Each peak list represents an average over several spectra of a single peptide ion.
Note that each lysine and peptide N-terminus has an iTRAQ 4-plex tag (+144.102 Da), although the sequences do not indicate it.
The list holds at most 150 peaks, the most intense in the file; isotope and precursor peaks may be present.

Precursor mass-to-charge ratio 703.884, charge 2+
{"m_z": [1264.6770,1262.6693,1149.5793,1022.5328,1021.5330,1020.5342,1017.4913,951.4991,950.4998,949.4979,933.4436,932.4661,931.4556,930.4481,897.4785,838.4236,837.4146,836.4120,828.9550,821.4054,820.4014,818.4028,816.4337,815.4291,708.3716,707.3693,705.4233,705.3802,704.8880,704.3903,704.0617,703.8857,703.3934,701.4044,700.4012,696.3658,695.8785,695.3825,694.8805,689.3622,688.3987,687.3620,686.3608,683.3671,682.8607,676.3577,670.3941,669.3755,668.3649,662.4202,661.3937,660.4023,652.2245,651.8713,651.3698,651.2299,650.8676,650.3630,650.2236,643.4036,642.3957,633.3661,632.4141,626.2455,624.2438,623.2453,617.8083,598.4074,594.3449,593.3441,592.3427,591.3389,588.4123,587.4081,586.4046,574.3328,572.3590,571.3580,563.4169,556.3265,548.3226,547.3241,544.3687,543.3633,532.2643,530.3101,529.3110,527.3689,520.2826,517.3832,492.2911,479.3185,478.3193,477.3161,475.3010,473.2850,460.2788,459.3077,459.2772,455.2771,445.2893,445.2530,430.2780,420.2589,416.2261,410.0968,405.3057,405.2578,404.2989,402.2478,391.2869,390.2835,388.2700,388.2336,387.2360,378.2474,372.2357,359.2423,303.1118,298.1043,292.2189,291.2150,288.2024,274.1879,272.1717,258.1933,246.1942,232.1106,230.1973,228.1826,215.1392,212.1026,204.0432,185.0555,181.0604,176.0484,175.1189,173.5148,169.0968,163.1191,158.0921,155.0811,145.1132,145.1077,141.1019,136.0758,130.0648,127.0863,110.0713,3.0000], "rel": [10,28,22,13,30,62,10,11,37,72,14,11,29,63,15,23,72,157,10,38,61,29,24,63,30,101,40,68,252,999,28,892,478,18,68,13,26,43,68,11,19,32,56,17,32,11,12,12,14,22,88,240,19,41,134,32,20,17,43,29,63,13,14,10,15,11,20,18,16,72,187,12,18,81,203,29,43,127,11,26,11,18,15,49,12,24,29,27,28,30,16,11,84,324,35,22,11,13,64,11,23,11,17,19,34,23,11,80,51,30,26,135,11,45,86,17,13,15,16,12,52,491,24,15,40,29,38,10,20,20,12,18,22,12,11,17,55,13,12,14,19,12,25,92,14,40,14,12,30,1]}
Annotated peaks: 291.2150 y1; 390.2835 y2; 477.3161 y3; 592.3427 y4; 707.3693 y5; 836.4120 y6; 949.4979 y7; 1020.5342 y8; 1149.5793 y9; 258.1933 b1; 387.2360 b2; 571.3580 b4; 700.4012 b5; 815.4291 b6; 930.4481 b7; 1017.4913 b8; 274.1879 y1-NH3; 459.3077 y3-H2O; 574.3328 y4-H2O; 689.3622 y5-H2O; 818.4028 y6-H2O; 230.1973 a1; 359.2423 a2; 430.2780 a3; 543.3633 a4; 694.8805 parent-H2O++; 703.8857 parent++; 145.1077 cleaved tag; 292.2189 y1 M+1; 388.2336 b2 M+1; 391.2869 y2 M+1; 478.3193 y3 M+1; 479.3185 y3 M+2; 544.3687 a4 M+1; 572.3590 b4 M+1; 593.3441 y4 M+1; 594.3449 y4 M+2; 695.3825 parent-H2O++ M+1; 695.8785 parent-H2O++ M+2; 701.4044 b5 M+1; 704.3903 parent++ M+1; 704.8880 parent++ M+2; 705.3802 parent++ M+3; 708.3716 y5 M+1; 816.4337 b6 M+1; 837.4146 y6 M+1; 838.4236 y6 M+2; 931.4556 b7 M+1; 932.4661 b7 M+2; 950.4998 y7 M+1; 951.4991 y7 M+2; 1021.5330 y8 M+1; 1022.5328 y8 M+2
Candidate sequences:
- LEAIEDDSVK, very high, 99%
PTMs: only the fixed ones
Intensity explained: 62%
Cleavages seen: 9 of 9
Order taken from the database: none

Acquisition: The analysed material came from Plasmodium falciparum. Fragmentation by HCD.